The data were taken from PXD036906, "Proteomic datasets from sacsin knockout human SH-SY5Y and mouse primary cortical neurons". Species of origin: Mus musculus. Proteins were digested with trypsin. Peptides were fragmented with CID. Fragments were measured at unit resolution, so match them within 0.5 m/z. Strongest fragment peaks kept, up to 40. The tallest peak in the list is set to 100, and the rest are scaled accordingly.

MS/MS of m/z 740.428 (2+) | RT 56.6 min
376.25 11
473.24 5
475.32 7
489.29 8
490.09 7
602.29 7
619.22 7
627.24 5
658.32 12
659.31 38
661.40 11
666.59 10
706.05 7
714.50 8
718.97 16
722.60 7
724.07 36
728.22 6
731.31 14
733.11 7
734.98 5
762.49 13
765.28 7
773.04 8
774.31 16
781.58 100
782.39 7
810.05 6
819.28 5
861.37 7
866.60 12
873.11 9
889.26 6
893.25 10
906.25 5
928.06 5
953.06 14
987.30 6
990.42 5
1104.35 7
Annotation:
* 376.25 = y(1)+
* 475.32 = y(2)+
* 661.40 = y(4)+
* 774.31 = y(5)+
* 861.37 = y(6)+
* 990.42 = y(7)+
* 619.22 = b(3)+
* 706.05 = b(4)+
* 819.28 = b(5)+
* 906.25 = b(6)+
* 1104.35 = b(8)+
* 987.30 = b(7)-H2O+
* 731.31 = p-H2O++
Peptide matches:
  [TMT6plex]-MEESLSVVK[TMT6plex]: 99%
Mods: a TMT 6/10/11-plex tag on the N-terminus and a TMT 6/10/11-plex tag on K9 | Chemical formula: C59[13C]8H116N12[15N]2O20S | Backbone bonds with an ion: 7 of 8 | Protein: Vacuolar fusion protein CCZ1 homolog (Ccz1, Q8C1Y8) | Organism: Mus musculus | Measured neutral mass: 1478.841 Da | Stretches of unproven order: M1-E2